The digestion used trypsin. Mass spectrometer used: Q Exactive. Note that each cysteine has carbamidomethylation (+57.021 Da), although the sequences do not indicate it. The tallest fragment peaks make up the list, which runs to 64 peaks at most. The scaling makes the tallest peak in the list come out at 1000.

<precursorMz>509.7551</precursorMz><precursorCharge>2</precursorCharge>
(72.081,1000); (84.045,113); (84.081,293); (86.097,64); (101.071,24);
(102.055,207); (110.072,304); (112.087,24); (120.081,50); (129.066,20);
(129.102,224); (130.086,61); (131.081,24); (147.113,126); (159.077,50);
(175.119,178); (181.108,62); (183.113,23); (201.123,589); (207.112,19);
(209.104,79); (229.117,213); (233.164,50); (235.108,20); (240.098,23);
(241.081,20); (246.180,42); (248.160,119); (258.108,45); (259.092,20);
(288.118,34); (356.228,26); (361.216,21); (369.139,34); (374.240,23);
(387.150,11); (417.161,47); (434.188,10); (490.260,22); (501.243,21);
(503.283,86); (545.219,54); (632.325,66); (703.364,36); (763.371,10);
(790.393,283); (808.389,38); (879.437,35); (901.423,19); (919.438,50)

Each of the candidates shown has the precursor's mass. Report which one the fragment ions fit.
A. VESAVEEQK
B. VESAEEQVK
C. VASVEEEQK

Selected: B, VESAEEQVK. Ion types: b and y; matched: 6 for A, 9 for B and 2 for C.

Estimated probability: 99%
Matched peaks: 147.113 is y1 | 246.180 is y2 | 374.240 is y3 | 503.283 is y4 | 632.325 is y5 | 703.364 is y6 | 790.393 is y7 | 919.438 is y8 | 229.117 is b2 | 129.102 is y1-H2O | 130.086 is y1-NH3 | 356.228 is y3-H2O | 901.423 is y8-H2O | 201.123 is a2 | 501.243 is p-NH3^2+ | 131.081 is int(SA-CO) | 159.077 is int(SA) | 240.098 is int(EQ-H2O) | 241.081 is int(EE-H2O) | 258.108 is int(EQ) | 259.092 is int(EE) | 288.118 is int(ESA) | 369.139 is int(EEQ-H2O) | 387.150 is int(EEQ) | 417.161 is int(ESAE) | 72.081 is imm V | 84.045 is imm E-H2O | 84.081 is imm K-NH3 | 101.071 is imm Q | 102.055 is imm E